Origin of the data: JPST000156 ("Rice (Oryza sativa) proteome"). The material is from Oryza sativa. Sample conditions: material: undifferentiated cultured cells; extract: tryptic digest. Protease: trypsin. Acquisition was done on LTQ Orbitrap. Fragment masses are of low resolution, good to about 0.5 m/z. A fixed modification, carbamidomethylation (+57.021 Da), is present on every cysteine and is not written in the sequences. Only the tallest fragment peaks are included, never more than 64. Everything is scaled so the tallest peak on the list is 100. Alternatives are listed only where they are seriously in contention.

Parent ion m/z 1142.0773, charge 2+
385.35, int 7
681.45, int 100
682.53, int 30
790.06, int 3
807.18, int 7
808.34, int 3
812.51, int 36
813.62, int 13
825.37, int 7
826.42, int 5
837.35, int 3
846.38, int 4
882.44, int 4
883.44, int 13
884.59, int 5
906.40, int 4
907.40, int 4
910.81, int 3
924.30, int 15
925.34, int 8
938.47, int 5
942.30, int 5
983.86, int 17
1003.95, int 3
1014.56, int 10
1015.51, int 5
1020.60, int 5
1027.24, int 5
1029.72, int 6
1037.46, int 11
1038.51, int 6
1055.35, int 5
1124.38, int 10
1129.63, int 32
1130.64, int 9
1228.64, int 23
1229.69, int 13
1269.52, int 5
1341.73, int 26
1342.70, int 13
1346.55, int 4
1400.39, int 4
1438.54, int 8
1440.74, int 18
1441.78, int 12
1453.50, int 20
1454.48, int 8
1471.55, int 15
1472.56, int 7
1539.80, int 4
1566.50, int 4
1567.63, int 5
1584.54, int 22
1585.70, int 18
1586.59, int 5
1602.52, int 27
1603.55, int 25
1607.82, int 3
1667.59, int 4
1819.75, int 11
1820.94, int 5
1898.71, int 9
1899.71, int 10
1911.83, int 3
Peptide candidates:
#1 ETSPQNSVVIVDMAMPAQPLR, very high, 99%
Formula: C97H163N27O32S2 | Theoretical neutral mass: 2282.1399 Da | Precursor mass error: +0.1 ppm | Intensity explained: 56% | Backbone bonds with an ion: 12 of 20
Interpreted peaks:
385.35, int 7 y3
681.45, int 100 y6
682.53, int 30 y6 isotope
790.06, int 3 ?
807.18, int 7 ?
808.34, int 3 ?
812.51, int 36 y7
813.62, int 13 y7 isotope
825.37, int 7 b8-H2O
826.42, int 5 ?
837.35, int 3 ?
846.38, int 4 ?
882.44, int 4 ?
883.44, int 13 y8
884.59, int 5 y8 isotope
906.40, int 4 ?
907.40, int 4 ?
910.81, int 3 ?
924.30, int 15 ?
925.34, int 8 ?
938.47, int 5 ?
942.30, int 5 ?
983.86, int 17 y18^2+
1003.95, int 3 ?
1014.56, int 10 y9
1015.51, int 5 y9 isotope
1020.60, int 5 ?
1027.24, int 5 y19^2+
1029.72, int 6 ?
1037.46, int 11 b10-H2O
1038.51, int 6 ?
1055.35, int 5 ?
1124.38, int 10 ?
1129.63, int 32 y10
1130.64, int 9 y10 isotope
1228.64, int 23 y11
1229.69, int 13 y11 isotope
1269.52, int 5 b12
1341.73, int 26 y12
1342.70, int 13 y12 isotope
1346.55, int 4 ?
1400.39, int 4 ?
1438.54, int 8 ?
1440.74, int 18 y13
1441.78, int 12 y13 isotope
1453.50, int 20 ?
1454.48, int 8 ?
1471.55, int 15 ?
1472.56, int 7 ?
1539.80, int 4 y14
1566.50, int 4 ?
1567.63, int 5 ?
1584.54, int 22 ?
1585.70, int 18 ?
1586.59, int 5 ?
1602.52, int 27 ?
1603.55, int 25 ?
1607.82, int 3 ?
1667.59, int 4 ?
1819.75, int 11 ?
1820.94, int 5 ?
1898.71, int 9 ?
1899.71, int 10 ?
1911.83, int 3 ?